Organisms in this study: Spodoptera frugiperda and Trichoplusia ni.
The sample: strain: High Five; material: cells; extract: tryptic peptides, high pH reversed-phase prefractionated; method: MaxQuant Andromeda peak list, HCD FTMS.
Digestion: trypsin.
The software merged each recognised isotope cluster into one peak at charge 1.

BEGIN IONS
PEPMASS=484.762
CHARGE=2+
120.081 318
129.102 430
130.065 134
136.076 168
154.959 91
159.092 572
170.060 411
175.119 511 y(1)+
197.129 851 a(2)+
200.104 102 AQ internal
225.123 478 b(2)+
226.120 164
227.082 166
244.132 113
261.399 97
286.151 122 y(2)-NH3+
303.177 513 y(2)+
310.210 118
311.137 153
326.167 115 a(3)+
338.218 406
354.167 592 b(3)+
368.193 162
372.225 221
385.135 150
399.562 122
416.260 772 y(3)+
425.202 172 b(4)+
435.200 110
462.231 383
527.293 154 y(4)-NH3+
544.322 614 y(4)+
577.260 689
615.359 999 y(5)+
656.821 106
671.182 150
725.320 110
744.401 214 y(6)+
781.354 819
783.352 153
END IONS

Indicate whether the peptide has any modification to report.
Yes, record cyclisation to pyroglutamate on the N-terminus.

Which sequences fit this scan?
[Gln->pyro-Glu]-QLEAQLQR (high)

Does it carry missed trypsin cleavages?
No, none.

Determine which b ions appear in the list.
b2, b3 and b4.

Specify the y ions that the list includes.
y1, y2, y3, y4, y5 and y6.